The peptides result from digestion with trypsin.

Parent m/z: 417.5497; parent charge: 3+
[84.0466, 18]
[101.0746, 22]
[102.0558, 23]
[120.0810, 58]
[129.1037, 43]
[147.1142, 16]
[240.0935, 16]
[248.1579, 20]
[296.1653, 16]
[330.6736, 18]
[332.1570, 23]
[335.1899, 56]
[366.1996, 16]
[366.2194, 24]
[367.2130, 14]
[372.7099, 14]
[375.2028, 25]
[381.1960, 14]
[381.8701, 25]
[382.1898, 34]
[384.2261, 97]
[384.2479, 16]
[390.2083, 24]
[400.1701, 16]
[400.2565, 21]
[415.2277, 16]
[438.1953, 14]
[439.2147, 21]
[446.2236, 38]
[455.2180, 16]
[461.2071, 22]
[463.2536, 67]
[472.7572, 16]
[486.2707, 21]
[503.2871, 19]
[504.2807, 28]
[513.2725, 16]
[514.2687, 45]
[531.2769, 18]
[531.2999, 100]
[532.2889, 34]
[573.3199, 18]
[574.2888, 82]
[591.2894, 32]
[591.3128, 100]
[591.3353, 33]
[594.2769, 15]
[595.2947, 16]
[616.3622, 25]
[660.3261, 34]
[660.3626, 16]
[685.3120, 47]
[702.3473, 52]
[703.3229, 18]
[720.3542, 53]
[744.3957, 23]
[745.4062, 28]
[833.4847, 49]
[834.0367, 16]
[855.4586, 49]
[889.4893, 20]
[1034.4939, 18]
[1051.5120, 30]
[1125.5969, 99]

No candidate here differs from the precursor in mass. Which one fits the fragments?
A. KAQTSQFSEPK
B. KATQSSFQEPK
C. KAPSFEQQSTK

It's C: KAPSFEQQSTK. For the b and y ions, the match counts are 2 for A, 2 for B and 10 for C.

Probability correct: 99%
Ion assignments: imm. E at 102.0558, imm. F at 120.0810, y1-H2O at 129.1037, y1 at 147.1142, y2 at 248.1579, y5^2+ at 296.1653, b6^2+ at 330.6736, y3 at 335.1899, b4-H2O at 366.2194, b4 at 384.2261, y4-NH3 at 446.2236, int(PSFE) at 461.2071, y4 at 463.2536, b5-NH3 at 514.2687, b5 at 531.2999, y5-NH3 at 574.2888, y5 at 591.3128, y6-H2O at 702.3473, y6-NH3 at 703.3229, y6 at 720.3542, y9-NH3 at 1034.4939, y9 at 1051.5120